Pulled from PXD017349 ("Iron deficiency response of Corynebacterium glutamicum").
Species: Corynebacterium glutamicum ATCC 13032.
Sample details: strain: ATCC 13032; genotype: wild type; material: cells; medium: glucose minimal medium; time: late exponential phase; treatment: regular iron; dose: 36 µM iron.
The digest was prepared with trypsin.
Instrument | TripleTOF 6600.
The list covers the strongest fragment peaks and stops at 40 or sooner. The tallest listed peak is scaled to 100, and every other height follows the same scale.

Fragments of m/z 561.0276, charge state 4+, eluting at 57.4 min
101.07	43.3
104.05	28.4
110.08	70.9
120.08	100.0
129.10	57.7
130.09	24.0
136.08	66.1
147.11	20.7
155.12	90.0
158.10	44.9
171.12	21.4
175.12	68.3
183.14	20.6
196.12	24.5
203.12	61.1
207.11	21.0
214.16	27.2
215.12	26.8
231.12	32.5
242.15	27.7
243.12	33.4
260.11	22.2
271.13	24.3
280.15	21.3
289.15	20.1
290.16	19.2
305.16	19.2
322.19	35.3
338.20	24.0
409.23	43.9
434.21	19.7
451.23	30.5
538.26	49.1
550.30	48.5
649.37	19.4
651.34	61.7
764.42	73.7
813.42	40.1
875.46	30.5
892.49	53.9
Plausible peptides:
- VRQEGKDYVMVDGDVVEFR, 0.90
Bond coverage: 6 of 18
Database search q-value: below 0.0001
Taxon: Corynebacterium glutamicum
Neutral mass: 2240.081 Da
Labelled peaks: y1 at 175.12 | y2 at 322.19 | y3 at 451.23 | y4 at 550.30 | y5 at 649.37 | b7 at 813.42 | y2-NH3 at 305.16 | y3-NH3 at 434.21 | Q immonium at 101.07 | M immonium at 104.05 | F immonium at 120.08 | Y immonium at 136.08